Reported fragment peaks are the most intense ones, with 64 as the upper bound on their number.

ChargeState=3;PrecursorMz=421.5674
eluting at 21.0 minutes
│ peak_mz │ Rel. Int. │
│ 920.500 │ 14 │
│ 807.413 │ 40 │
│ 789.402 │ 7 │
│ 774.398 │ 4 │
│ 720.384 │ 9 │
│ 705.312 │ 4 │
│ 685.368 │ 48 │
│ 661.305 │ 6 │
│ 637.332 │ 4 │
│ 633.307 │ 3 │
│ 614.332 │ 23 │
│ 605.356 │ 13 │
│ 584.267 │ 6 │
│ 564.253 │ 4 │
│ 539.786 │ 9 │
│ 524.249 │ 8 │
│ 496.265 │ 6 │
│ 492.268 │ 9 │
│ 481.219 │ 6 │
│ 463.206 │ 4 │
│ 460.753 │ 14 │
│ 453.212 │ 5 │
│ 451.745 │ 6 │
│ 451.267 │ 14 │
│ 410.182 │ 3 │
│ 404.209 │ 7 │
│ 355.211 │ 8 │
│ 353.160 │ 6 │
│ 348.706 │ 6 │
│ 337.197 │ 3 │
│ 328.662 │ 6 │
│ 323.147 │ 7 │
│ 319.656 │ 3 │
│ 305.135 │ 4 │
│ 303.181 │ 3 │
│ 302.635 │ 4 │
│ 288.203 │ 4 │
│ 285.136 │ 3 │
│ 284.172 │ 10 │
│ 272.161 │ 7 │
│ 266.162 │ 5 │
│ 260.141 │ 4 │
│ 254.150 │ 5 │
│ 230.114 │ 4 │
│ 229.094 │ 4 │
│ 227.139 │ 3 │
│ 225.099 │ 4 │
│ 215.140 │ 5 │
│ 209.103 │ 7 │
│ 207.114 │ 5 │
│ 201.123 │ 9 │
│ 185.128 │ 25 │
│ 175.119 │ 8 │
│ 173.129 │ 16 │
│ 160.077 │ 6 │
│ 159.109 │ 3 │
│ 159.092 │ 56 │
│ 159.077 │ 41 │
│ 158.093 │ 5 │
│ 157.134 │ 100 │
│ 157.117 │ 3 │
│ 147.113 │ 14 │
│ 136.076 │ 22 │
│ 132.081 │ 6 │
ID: QITISAVGM[Oxidation]QAK
Probability correct: 65%
Neutral mass: 1261.680 Da
Peak annotations:
147.11 y1
720.38 y7
807.41 y8
404.21 y8^2+
920.50 y9
460.75 y9^2+
201.12 y2-NH3
789.40 y8-H2O
451.75 y9-H2O^2+

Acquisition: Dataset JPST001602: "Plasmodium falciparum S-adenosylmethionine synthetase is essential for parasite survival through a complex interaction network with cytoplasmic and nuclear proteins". Digestion protease: trypsin. For these spectra the fragmentation method was HCD.